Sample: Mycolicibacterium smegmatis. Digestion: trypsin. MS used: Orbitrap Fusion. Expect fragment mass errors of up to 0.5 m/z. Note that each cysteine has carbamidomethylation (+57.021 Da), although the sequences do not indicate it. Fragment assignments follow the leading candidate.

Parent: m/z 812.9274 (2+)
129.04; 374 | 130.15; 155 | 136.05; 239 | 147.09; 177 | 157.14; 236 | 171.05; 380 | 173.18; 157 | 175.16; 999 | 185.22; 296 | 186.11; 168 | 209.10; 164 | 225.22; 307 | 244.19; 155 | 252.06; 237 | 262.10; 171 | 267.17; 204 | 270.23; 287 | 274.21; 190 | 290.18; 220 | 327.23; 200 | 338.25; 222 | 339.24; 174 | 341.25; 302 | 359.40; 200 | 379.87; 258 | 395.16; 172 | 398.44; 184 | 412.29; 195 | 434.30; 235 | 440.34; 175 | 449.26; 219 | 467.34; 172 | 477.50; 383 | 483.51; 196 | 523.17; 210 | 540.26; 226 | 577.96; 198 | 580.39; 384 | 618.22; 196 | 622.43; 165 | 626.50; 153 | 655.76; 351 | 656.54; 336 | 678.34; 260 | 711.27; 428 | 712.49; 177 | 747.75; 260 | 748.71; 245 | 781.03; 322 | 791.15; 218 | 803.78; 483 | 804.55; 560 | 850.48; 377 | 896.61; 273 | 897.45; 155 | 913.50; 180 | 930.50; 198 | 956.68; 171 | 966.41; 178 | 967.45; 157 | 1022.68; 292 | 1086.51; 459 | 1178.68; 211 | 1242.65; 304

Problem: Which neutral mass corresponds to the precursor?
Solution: 1623.840 Da, found by subtracting 1.00728 from the m/z and multiplying the difference by 2.

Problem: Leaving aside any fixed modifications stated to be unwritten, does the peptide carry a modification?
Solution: Yes, the peptide has oxidation on M9.

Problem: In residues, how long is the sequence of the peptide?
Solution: Residue count: 16.

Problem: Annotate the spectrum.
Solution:
mz,ion
157.14,y1-H2O
171.05,b2
175.16,y1
270.23,b3
412.29,a5
440.34,b5
540.26,y4
678.34,y13^2+
803.78,p-H2O^2+
930.50,y8
1086.51,y10
1242.65,y12

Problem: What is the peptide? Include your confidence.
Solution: VAVLGVGVM[+15.9949]GADHVER
ID confidence: 0.99

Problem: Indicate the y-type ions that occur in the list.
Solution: y1, y4, y8, y10, y12 and y13.

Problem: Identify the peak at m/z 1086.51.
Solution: The peak at m/z 1086.51 comes from y10, that is, the last 10 residues (GVMGADHVER), charge 1+.

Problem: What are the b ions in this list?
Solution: b2, b3 and b5.

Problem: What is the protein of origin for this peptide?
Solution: Inositol 2-dehydrogenase (iolG, A0R191), residues 6 to 21.